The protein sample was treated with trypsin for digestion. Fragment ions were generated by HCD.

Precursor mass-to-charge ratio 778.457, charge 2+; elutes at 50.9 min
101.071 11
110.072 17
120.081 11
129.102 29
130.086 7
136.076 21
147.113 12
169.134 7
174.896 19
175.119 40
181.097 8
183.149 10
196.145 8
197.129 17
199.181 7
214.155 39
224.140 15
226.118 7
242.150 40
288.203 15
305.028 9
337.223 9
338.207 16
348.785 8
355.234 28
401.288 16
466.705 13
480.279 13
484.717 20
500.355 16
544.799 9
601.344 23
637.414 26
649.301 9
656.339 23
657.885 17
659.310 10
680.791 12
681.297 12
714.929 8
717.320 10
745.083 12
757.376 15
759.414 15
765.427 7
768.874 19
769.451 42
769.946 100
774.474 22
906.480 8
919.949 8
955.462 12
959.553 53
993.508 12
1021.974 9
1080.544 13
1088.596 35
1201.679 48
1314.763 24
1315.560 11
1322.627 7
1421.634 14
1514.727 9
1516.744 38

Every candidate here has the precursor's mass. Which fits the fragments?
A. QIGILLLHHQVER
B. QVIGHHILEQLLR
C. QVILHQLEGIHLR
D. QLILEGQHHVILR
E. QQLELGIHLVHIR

Answer: D
Looking at matched b and y ions, we get 4 for A, 3 for B, 2 for C, 16 for D and 4 for E.

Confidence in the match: very high, 99%
Explained peaks: {"101.07": "a1", "110.07": "immonium H", "175.12": "y1", "214.16": "a2", "224.14": "b2-H2O", "242.15": "b2", "288.20": "y2", "337.22": "b3-H2O", "338.21": "b3-NH3", "355.23": "b3", "401.29": "y3", "480.28": "y8^2+", "500.36": "y4", "544.80": "y9^2+", "601.34": "y10^2+", "637.41": "y5", "657.89": "y11^2+", "769.45": "precursor-H2O^2+", "769.95": "precursor-NH3^2+", "774.47": "y6", "959.55": "y8", "1088.60": "y9", "1201.68": "y10", "1314.76": "y11"}